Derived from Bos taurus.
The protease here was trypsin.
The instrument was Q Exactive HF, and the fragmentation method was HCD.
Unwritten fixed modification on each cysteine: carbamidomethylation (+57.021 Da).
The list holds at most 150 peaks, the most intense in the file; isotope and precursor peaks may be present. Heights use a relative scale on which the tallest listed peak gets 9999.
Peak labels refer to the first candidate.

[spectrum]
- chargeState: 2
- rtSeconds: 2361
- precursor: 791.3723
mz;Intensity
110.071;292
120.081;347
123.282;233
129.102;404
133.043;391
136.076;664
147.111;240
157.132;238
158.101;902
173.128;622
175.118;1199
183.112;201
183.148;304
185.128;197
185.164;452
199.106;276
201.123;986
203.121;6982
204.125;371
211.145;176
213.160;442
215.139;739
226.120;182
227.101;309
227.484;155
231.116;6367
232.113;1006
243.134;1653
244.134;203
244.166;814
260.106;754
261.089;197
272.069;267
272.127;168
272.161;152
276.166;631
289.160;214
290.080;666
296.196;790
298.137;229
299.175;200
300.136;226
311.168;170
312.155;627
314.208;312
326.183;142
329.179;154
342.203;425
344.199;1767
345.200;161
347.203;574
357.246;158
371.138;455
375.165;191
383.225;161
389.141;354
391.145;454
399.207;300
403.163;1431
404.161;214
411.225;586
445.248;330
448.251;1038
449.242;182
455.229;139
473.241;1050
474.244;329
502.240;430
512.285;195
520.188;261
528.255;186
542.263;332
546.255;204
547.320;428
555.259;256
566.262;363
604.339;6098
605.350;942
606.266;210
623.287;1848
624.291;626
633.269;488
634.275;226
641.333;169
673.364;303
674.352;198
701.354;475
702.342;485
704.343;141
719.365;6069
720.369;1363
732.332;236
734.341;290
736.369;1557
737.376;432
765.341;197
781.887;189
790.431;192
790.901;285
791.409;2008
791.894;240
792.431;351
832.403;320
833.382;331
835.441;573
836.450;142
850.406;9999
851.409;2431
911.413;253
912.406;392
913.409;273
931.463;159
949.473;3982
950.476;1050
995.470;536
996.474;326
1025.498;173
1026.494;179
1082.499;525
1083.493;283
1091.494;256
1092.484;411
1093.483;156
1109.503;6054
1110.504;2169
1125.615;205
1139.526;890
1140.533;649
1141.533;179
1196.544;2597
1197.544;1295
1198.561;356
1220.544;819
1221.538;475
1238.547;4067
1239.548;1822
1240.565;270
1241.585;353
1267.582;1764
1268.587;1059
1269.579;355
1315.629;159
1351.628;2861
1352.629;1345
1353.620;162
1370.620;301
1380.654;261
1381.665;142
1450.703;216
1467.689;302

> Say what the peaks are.
175.118 -> y1, 276.166 -> y2, 347.203 -> y3, 448.251 -> y4, 547.320 -> y5, 604.339 -> y6, 719.365 -> y7, 850.406 -> y8, 949.473 -> y9, 1109.503 -> y10, 555.259 -> y10++, 1238.547 -> y11, 1351.628 -> y12, 1450.703 -> y13, 231.116 -> b2, 344.199 -> b3, 473.241 -> b4, 633.269 -> b5, 701.354 -> y7-H2O, 702.342 -> y7-NH3, 832.403 -> y8-H2O, 833.382 -> y8-NH3, 931.463 -> y9-H2O, 1091.494 -> y10-H2O, 1092.484 -> y10-NH3, 546.255 -> y10-H2O++, 1220.544 -> y11-H2O, 455.229 -> b4-H2O, 203.121 -> a2, 445.248 -> a4, 173.128 -> int VT-CO, 183.112 -> int VT-H2O, 185.164 -> int VL-CO, 201.123 -> int VT, 213.160 -> int VL, 215.139 -> int LE-CO, 232.113 -> int CV-CO, 243.134 -> int LE, 260.106 -> int CV, 272.069 -> int EC-H2O, 272.161 -> int VTA, 290.080 -> int EC, 329.179 -> int GVTA, 342.203 -> int VLE, 391.145 -> int CVM, 403.163 -> int LEC, 520.188 -> int ECVM, 133.043 -> imm C(cam), 204.125 -> a2 isotope, 244.134 -> int LE isotope, 345.200 -> b3 isotope, 474.244 -> b4 isotope, 634.275 -> b5 isotope, 720.369 -> y7 isotope, 851.409 -> y8 isotope, 950.476 -> y9 isotope, 1093.483 -> y10-NH3 isotope, 1110.504 -> y10 isotope, 1221.538 -> y11-H2O isotope, 1239.548 -> y11 isotope, 1352.629 -> y12 isotope

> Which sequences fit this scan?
{"MVLECVMN[Deamidated]GVTATR": 0.99}

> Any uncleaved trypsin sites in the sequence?
Zero.

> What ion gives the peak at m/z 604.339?
At m/z 604.339: y6, corresponding to the last 6 residues (GVTATR), charge 1+.